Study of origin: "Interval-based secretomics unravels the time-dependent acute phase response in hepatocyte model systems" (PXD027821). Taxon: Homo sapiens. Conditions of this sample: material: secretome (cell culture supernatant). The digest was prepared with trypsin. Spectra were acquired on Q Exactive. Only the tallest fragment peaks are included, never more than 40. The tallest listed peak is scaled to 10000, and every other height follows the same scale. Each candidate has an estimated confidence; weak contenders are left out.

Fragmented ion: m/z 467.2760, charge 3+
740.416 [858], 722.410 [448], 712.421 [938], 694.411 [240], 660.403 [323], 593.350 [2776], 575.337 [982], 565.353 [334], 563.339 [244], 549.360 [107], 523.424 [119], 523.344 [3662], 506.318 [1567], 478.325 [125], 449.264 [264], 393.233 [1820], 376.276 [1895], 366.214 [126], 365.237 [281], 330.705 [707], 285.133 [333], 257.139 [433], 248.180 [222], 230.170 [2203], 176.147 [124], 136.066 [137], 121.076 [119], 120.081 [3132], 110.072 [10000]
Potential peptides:
#1 [TMT6plex]-YLSFHFK[TMT6plex] - 99%
Molecular formula: C64[13C]8H104N12[15N]2O14; Calculated mass: 1398.8066 Da; Bond coverage: 6 of 6; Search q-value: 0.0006; Protein: Biliverdin reductase A (BLVRA, P53004); Order taken from the database: none
Peak annotations:
- 110.072: imm H
- 120.081: imm F
- 230.170: whole tag
- 257.139: int(FH-CO)
- 285.133: int(FH)
- 330.705: y3++
- 365.237: a1
- 376.276: y1
- 393.233: b1
- 478.325: a2
- 506.318: b2
- 523.344: y2
- 565.353: a3
- 575.337: b3-H2O
- 593.350: b3
- 660.403: y3
- 712.421: a4
- 722.410: b4-H2O
- 740.416: b4